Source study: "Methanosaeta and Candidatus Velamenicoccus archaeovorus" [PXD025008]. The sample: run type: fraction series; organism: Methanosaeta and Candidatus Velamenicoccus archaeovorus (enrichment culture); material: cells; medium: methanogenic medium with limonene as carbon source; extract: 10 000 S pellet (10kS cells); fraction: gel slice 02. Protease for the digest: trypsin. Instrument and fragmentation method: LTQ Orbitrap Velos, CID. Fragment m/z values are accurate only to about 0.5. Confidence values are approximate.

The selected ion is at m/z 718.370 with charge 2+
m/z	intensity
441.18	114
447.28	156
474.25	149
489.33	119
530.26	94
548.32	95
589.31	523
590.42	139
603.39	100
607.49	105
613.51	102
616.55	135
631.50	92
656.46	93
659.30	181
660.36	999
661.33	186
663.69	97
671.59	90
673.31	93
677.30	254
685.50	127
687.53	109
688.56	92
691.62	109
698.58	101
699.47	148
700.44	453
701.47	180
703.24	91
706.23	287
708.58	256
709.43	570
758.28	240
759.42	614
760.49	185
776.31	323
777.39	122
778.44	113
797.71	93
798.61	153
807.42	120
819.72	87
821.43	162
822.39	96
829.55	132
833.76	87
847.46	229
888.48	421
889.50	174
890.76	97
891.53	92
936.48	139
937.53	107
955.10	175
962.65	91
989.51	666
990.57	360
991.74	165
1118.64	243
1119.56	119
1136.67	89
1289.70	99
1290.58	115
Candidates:
1. FGLETEVAN[+0.9840]DVIK (99%)
PTMs: deamidation on N9
Molecular formula: C64H102N14O23
Share of listed intensity explained: 59%
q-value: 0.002
Observed mass: 1434.725 Da
Labelled peaks: 474.25: y4+, 589.31: y5+, 660.36: y6+, 759.42: y7+, 888.48: y8+, 989.51: y9+, 1118.64: y10+, 616.55: y11++, 447.28: b4+, 548.32: b5+, 677.30: b6+, 776.31: b7+, 847.46: b8+, 1289.70: b12+, 530.26: b5-H2O+, 659.30: b6-H2O+, 758.28: b7-H2O+, 709.43: prec-H2O++, 590.42: y5+ isotope, 661.33: y6+ isotope, 760.49: y7+ isotope, 777.39: b7+ isotope, 889.50: y8+ isotope, 990.57: y9+ isotope, 1119.56: y10+ isotope